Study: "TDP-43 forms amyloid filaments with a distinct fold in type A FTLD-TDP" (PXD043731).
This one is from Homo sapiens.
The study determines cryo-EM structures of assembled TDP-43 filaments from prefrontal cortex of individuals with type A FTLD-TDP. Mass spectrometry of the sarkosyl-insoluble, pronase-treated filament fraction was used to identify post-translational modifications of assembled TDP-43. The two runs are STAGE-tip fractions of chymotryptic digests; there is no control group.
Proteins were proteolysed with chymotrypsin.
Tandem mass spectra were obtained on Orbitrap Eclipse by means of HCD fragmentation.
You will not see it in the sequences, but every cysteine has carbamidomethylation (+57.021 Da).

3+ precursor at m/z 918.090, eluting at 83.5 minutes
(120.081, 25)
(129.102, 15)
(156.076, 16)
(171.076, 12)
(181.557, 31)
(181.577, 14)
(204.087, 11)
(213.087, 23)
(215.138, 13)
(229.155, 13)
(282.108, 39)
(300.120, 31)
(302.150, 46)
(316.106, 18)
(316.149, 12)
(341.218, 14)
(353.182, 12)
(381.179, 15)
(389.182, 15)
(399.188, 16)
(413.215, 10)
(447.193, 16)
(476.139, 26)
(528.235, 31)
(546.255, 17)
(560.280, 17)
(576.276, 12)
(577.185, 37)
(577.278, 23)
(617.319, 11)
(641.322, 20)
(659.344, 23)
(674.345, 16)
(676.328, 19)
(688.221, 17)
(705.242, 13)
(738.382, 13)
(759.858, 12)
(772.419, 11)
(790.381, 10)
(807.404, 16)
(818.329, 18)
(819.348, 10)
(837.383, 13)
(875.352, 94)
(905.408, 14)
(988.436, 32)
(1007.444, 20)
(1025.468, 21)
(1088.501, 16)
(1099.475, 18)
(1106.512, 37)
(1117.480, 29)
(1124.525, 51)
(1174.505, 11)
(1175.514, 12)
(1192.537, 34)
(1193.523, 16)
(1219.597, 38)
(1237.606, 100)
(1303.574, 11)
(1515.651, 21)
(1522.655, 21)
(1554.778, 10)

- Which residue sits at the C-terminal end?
  H (histidine).

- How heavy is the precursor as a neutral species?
  2751.248 Da, calculated as (m/z − 1.00728) × 3.

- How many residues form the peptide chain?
  Its length is 25 residues.

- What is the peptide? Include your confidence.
  ELTSPGHDTSVLPDSVEIGLQTCCH (firm, 99%)

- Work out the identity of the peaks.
    1237.606 b12
  875.352 y7
  1124.525 b11
  282.108 internal-PDS-H2O
  1219.597 b12-H2O
  577.185 y4
  1106.512 b11-H2O
  988.436 y8
  528.235 internal-PDSVE
  300.120 internal-PDS
  1117.480 y9
  476.139 y3
  213.087 internal-PD
  1515.651 y13
  1025.468 b10
  1007.444 b10-H2O
  818.329 y6
  1099.475 y9-H2O
  316.106 y2
  688.221 y5-NH3
  156.076 y1
  399.188 internal-PDSV
  837.383 b8
  215.138 a2
  705.242 y5
  316.149 internal-SVE
  759.858 b15-H2O++
  1303.574 y11
  819.348 b8-H2O

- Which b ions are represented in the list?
  b8, b10, b11 and b12.